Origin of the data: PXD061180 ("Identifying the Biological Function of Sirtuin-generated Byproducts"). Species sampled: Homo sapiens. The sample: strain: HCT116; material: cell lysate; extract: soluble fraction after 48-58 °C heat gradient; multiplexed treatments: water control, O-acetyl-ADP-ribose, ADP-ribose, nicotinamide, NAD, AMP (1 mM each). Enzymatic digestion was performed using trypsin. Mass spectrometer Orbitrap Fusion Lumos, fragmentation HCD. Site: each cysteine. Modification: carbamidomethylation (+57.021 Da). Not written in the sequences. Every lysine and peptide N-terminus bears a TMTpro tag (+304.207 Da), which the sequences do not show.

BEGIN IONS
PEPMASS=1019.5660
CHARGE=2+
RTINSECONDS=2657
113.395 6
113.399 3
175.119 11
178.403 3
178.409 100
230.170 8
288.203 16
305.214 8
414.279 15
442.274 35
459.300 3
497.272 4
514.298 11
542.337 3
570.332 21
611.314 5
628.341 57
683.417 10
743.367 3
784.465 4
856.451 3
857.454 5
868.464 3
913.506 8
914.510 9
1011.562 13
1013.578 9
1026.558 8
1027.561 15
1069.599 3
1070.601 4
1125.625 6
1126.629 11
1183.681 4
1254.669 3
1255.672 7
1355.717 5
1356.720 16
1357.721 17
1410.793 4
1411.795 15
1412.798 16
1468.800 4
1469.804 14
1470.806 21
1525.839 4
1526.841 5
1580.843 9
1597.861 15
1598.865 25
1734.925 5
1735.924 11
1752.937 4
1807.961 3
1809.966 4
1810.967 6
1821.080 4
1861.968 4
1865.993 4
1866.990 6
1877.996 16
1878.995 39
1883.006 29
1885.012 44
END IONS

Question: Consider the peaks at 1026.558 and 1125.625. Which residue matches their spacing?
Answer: Here the gap is 99.067, a match for valine (V) with its residue mass of 99.068.

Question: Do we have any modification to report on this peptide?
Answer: No.

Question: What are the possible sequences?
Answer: HQLTEVGLLDNPELR (99%)

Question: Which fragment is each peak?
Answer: 175.12 -> y1, 288.20 -> y2, 514.30 -> y4, 628.34 -> y5, 743.37 -> y6, 856.45 -> y7, 1026.56 -> y9, 1125.63 -> y10, 1254.67 -> y11, 1355.72 -> y12, 1468.80 -> y13, 442.27 -> b1, 570.33 -> b2, 683.42 -> b3, 784.47 -> b4, 913.51 -> b5, 1069.60 -> b7, 1410.79 -> b10, 497.27 -> y4-NH3, 611.31 -> y5-NH3, 414.28 -> a1, 542.34 -> a2, 305.21 -> tag ion, 914.51 -> b5 iso1, 1070.60 -> b7 iso1

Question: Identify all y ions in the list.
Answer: y1, y2, y4, y5, y6, y7, y9, y10, y11, y12 and y13.

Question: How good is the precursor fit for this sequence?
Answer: Referenced to the computed m/z of 1019.5662, the error is -0.2 ppm.

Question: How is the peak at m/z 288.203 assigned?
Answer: m/z 288.203 corresponds to y2, i.e. the last 2 residues (LR), charge 1+.